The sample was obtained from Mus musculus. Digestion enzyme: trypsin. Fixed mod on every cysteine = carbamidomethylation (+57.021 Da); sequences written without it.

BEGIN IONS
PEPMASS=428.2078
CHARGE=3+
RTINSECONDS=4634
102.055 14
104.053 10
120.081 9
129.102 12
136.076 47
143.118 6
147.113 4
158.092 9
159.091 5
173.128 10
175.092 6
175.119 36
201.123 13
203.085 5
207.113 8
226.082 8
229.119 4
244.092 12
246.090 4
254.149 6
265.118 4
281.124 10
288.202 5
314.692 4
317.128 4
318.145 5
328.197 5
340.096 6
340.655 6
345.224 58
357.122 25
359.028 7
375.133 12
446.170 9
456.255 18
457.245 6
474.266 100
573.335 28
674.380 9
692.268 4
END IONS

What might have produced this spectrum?
ENMAYTVEGIR, 0.99

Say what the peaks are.
a1 (102.06), Imm-M (104.05), Imm-Y (136.08), y1-NH3 (158.09), int. TV-CO (173.13), y1 (175.12), int. TV (201.12), int. MA (203.09), b2-H2O (226.08), int. VE (229.12), b2 (244.09), int. NM (246.09), int. YT (265.12), y2 (288.20), int. NMA (317.13), y3-NH3 (328.20), y3 (345.22), b3-H2O (357.12), b3 (375.13), b4 (446.17), y4-H2O (456.26), y4-NH3 (457.25), y4 (474.27), y5 (573.34), y6 (674.38), b6-H2O (692.27)

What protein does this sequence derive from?
Cytochrome b-c1 complex subunit 2, mitochondrial (Uqcrc2, Q9DB77), residues 117 to 127.